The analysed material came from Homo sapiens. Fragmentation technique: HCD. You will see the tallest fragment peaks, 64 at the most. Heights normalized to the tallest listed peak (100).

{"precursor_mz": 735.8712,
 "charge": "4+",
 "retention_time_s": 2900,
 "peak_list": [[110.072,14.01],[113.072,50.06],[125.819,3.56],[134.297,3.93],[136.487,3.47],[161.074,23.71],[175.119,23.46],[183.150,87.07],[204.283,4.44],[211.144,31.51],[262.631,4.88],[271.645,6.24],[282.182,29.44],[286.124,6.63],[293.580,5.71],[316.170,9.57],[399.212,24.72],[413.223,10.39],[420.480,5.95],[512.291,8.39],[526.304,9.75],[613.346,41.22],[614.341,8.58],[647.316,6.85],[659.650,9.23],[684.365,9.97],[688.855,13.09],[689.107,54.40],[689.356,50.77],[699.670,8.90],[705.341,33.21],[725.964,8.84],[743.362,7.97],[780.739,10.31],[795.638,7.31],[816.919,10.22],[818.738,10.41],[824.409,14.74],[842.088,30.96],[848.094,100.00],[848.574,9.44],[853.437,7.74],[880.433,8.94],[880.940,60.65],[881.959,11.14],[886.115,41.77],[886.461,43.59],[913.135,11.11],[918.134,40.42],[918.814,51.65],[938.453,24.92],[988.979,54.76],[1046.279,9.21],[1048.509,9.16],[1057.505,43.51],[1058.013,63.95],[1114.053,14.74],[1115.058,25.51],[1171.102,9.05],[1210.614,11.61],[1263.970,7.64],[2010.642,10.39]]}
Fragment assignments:
- 175.119: y(1) +R
- 512.291: y(4) +ISH
- 613.346: y(5) +T
- 1210.614: y(12)
- 816.919: y(15)++ +HER
- 880.940: y(17)++ +GA
- 938.453: y(18)++ +D
- 988.979: y(19)++ +T
- 659.650: y(19)+++
- 1057.505: y(20)++ +H
- 705.341: y(20)+++
- 1114.053: y(21)++ +L
- 780.739: y(22)+++ +L
- 824.409: y(23)+++ +M
- 918.134: y(26)+++ +PIA
- 688.855: y(26)++++
- 286.124: b(3) +GMP
- 399.212: b(4) +I
- 848.094: b(25)+++
- 1048.509: y(20)-H2O++
- 161.074: a(2)
- 183.150: int(PI-CO)
- 211.144: int(PI)
- 282.182: int(PIA)
- 316.170: int(IAM)
- 413.223: int(MPIA)
- 526.304: int(PIAML)
- 110.072: immonium H
- 1058.013: y(20)++ iso1
Assignment: GMPIAMLLHTDGAHERPGGDATVTISHR
Match confidence: 0.99
Share of listed intensity explained: 61%
Source protein: Bifunctional methylenetetrahydrofolate dehydrogenase/cyclohydrolase, mitochondrial (MTHFD2, P13995)
Protein's organism: Homo sapiens
Precursor neutral mass: 2939.456 Da